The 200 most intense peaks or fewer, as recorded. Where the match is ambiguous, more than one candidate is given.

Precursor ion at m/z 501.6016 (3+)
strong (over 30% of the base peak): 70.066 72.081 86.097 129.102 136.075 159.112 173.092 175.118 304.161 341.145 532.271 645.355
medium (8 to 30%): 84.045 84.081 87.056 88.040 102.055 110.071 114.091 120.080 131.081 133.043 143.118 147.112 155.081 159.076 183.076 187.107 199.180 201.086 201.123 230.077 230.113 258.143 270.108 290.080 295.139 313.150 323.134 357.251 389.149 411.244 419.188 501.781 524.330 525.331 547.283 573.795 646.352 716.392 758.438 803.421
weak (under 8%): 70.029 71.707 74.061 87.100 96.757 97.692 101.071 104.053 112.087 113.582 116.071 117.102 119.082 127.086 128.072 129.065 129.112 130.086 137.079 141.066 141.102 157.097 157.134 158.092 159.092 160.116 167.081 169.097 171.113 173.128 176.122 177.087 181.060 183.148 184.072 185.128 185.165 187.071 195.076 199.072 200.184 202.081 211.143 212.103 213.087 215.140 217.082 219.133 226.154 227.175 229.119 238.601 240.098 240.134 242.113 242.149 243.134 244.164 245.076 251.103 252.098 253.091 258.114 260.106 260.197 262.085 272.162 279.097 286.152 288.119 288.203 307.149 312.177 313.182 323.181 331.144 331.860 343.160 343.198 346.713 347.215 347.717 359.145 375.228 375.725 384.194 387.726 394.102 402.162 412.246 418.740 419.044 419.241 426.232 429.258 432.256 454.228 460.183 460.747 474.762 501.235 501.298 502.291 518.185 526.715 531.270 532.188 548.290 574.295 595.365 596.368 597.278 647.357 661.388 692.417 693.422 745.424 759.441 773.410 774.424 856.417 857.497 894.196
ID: SVAVC[+57.0215]EVGSEKPIK
Confidence: strong
Chemical formula: C64H111N17O22S
Theoretical neutral mass: 1501.7810 Da
Precursor mass error: +1.3 ppm
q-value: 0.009
Protein: LisH domain-containing protein (TRIADDRAFT_18846, B3RM39)
Order not shown by the fragments: S1-V2, C5-E6, G8-K11
What each peak is: a2 at 159.112, imm(L/I) at 86.097, y1-H2O at 129.102, imm(V) at 72.081, imm(P) at 70.066, b2 at 187.107, imm(E-H2O) at 84.045, imm(E) at 102.055, imm(C(cam)) at 133.043, imm(K-NH3) at 84.081, y1 at 147.112, y10^2+ at 573.795, b3 at 258.143, y3 at 357.251, y7 at 758.438, int VC[+57.0215]E at 389.149, y1^2+ at 74.061, y1-NH3 at 130.086, a2 M+1 at 160.116, y7 M+1 at 759.441, b2-H2O at 169.097, y8 at 857.497, imm(L/I) M+1 at 87.100, b3-H2O at 240.134, int AVC[+57.0215]E at 460.183, int AVC[+57.0215] at 331.144, y10^2+ M+1 at 574.295, y2 at 260.197, y8^2+ at 429.258
Apparently also in the isolation window: EASAIIDER [z=2] - y1 at 175.118, b2 at 201.086, b3 at 288.119, y2 at 304.161, y3 at 419.188, y4 at 532.271, y5 at 645.355, y6 at 716.392, y7 at 803.421

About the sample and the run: The biological material was derived from Trichoplax sp. H2. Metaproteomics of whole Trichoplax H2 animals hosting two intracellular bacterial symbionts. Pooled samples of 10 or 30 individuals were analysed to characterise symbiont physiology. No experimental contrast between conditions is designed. Sample conditions: material: whole animals. Digestion was done with trypsin. MS/MS on Q Exactive, fragmentation by HCD.